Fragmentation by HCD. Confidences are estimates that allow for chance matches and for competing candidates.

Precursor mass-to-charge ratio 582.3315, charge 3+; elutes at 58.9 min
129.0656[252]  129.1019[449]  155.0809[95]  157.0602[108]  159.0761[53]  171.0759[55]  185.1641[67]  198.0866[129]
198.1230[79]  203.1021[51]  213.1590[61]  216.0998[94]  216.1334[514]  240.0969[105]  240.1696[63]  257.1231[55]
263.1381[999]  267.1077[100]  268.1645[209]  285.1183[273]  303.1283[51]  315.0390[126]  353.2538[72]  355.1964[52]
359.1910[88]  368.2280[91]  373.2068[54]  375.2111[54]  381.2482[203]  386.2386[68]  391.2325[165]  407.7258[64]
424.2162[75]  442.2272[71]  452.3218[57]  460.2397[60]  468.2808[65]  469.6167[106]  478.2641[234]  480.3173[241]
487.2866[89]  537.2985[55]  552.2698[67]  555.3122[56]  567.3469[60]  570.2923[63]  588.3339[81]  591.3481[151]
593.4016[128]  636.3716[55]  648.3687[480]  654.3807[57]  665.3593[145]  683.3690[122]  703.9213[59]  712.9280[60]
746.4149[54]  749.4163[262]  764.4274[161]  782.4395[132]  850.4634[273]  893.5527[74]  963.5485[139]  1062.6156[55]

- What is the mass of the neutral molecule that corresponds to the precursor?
  In daltons, 1743.973, from (m/z − 1.00728) × 3.

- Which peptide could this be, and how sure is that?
  GASSPGILVLTTGLSKPF - 99%

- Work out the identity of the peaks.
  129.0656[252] [b2]  129.1019[449] [?]  155.0809[95] [int. PG]  157.0602[108] [?]  159.0761[53] [int. AS]  171.0759[55] [?]  185.1641[67] [int. LV-CO]  198.0866[129] [b3-H2O]
198.1230[79] [int. SK-H2O]  203.1021[51] [int. TT]  213.1590[61] [int. LV]  216.0998[94] [b3]  216.1334[514] [int. SK]  240.0969[105] [?]  240.1696[63] [?]  257.1231[55] [?]
263.1381[999] [y2]  267.1077[100] [?]  268.1645[209] [int. PGI]  285.1183[273] [b4-H2O]  303.1283[51] [b4]  315.0390[126] [?]  353.2538[72] [?]  355.1964[52] [int. SPGI]
359.1910[88] [int. TGLS]  368.2280[91] [?]  373.2068[54] [int. LTTG]  375.2111[54] [y7++]  381.2482[203] [int. PGIL]  386.2386[68] [int. GLSK]  391.2325[165] [y3]  407.7258[64] [?]
424.2162[75] [?]  442.2272[71] [?]  452.3218[57] [?]  460.2397[60] [?]  468.2808[65] [?]  469.6167[106] [?]  478.2641[234] [y4]  480.3173[241] [int. PGILV]
487.2866[89] [?]  537.2985[55] [?]  552.2698[67] [b7-H2O]  555.3122[56] [?]  567.3469[60] [?]  570.2923[63] [?]  588.3339[81] [?]  591.3481[151] [y5]
593.4016[128] [int. PGILVL]  636.3716[55] [?]  648.3687[480] [y6]  654.3807[57] [?]  665.3593[145] [b8-H2O]  683.3690[122] [b8]  703.9213[59] [?]  712.9280[60] [y14-H2O++]
746.4149[54] [?]  749.4163[262] [y7]  764.4274[161] [b9-H2O]  782.4395[132] [b9]  850.4634[273] [y8]  893.5527[74] [?]  963.5485[139] [y9]  1062.6156[55] [y10]

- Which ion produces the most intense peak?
  The peak at m/z 263.1381 comes from y2, that is, the last 2 residues (PF), charge 1+.

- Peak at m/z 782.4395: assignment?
  The m/z 782.4395 peak is b9, meaning the first 9 residues (GASSPGILV), charge 1+.

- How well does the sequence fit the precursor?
  By calculation the m/z is 582.3330, which means an error of -2.5 ppm.